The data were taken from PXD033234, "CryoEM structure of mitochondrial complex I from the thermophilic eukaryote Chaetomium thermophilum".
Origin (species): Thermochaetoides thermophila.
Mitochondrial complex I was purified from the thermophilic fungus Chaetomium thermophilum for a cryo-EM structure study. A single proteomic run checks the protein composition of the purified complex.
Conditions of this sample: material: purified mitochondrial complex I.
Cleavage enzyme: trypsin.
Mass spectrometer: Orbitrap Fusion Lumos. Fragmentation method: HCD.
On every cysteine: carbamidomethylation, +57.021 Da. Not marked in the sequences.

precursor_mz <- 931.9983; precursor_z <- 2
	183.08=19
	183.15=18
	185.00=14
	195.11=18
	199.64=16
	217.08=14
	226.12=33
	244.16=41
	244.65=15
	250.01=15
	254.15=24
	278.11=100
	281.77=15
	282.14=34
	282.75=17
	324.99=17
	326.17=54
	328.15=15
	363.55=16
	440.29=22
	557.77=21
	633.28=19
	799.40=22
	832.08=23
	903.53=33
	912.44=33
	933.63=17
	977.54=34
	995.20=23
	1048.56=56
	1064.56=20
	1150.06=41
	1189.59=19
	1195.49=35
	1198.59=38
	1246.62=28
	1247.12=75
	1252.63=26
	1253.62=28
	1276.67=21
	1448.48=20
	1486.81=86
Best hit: YNVPIDIATSTFTPVPK
Estimated probability: 0.90
Modified residues: none; Monoisotopic mass: 1861.9826 Da; Error: -0.3 ppm; Matched intensity: 34%; Backbone bonds with an ion: 7 of 16; Species: Chaetomium thermophilum; Precursor neutral mass: 1861.982 Da; Cleavage: one end was not made by the enzyme; Order not fixed by the main ion series: Y1-N2, P4-I5, D6-I7, T9-T13, P14-V15, P16-K17
Ions assigned: 244.16 y2 | 278.11 b2 | 326.17 PID internal | 440.29 y4 | 977.54 y9 | 1048.56 y10 | 1276.67 y12 | 1486.81 y14